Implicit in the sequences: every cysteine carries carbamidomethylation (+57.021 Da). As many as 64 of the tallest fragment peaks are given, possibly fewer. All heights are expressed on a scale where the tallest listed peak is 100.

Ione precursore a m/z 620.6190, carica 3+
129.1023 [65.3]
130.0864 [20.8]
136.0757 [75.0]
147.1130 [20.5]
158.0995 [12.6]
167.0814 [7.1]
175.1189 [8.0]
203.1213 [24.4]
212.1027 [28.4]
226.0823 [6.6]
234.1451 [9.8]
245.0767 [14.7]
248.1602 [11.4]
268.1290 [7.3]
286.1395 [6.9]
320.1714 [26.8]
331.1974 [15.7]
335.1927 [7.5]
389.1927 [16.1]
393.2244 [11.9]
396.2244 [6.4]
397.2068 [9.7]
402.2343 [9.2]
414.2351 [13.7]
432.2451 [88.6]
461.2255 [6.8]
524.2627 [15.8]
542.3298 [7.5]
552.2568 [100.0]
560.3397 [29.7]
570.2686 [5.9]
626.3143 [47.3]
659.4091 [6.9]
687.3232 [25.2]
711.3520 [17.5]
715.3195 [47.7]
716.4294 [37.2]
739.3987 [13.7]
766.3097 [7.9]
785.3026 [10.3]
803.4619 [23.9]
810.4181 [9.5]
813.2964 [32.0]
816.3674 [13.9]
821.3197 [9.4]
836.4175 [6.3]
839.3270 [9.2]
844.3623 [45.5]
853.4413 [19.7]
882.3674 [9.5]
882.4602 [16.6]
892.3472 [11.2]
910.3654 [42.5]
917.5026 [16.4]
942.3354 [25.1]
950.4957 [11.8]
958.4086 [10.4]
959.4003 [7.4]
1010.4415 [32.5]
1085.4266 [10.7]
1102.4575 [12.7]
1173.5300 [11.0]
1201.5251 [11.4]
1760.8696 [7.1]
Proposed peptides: {"SGPGGHDSSGAPNIGTAYSK": 0.90}
Modifications: none; Formula: C77H118N24O30; Precursor mass error: -5.0 ppm; Cleavages seen: 8 of 19; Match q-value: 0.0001; Residues whose order the peaks leave open: S1-G10, G15-A17
Fragment annotation:
129.10 → y1-H2O
130.09 → y1-NH3
136.08 → immonium Y
147.11 → y1
212.10 → internal-GPG
234.15 → y2
396.22 → internal-APNI
397.21 → y3
626.31 → y6
739.40 → y7
821.32 → b10-H2O
836.42 → y8-NH3
839.33 → b10
853.44 → y8
882.37 → a11
892.35 → b11-H2O
910.37 → b11
950.50 → y9

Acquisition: The sample was taken from Schistosoma mansoni. The sample: material: esophageal fragment; time: adult, 45 days after mouse infection. Protein digestion was performed with trypsin.